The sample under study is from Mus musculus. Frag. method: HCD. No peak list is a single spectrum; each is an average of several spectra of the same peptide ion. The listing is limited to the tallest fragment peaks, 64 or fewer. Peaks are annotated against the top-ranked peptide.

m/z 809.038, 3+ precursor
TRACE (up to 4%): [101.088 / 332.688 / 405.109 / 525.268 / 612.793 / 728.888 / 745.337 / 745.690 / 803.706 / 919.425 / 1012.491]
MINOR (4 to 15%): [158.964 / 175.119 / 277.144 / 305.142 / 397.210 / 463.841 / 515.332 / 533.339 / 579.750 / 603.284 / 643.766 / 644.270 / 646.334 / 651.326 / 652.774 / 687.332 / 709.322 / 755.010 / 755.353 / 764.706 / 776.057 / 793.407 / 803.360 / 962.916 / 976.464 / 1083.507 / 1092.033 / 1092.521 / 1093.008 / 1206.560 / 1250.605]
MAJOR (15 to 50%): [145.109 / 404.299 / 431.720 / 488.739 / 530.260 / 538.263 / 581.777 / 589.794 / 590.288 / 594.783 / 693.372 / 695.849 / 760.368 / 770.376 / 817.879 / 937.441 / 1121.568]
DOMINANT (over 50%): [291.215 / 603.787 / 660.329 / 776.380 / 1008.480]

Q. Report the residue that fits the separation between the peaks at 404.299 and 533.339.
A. Gap: 129.040 | Match: glutamate (E) | Residue mass: 129.043

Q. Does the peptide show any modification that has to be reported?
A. Yes. Modification list: an iTRAQ 4-plex tag on the N-terminus, carbamidomethylation on C1, an iTRAQ 4-plex tag on K3, phosphorylation on S5, carbamidomethylation on C13 and an iTRAQ 4-plex tag on K16.

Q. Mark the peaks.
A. 291.215 y1 +K(+144.10) | 404.299 y2 +I | 533.339 y3 +E | 693.372 y4 +C(+57.02) | 937.441 y6 +ED | 1008.480 y7 +A | 1121.568 y8 +L | 1250.605 y9 +E | 305.142 b1 +(+144.10)-C(+57.02) | 332.688 b3++ +SK(+144.10) | 793.407 b4 +E | 397.210 b4++ | 652.774 b8++ | 709.322 b9++ +L | 515.332 y3-H2O | 919.425 y6-H2O | 431.720 b5-H3PO4++ | 488.739 b6-H3PO4++ | 1206.560 b8-H3PO4 | 603.787 b8-H3PO4++ | 643.766 b8-H2O++ | 660.329 b9-H3PO4++ | 695.849 b10-H3PO4++ | 760.368 b11-H3PO4++ | 817.879 b12-H3PO4++ | 277.144 a1 | 776.380 p-H3PO4+++ | 803.360 p-NH3+++ | 405.109 internal EDC(+57.02) | 145.109 cleaved tag | 644.270 b8-H2O++ 13C | 803.706 p-NH3+++ 13C

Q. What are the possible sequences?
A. (+144.10)-C(+57.02)SK(+144.10)ES(+79.97)NTELAEDC(+57.02)EIK(+144.10) (very strong)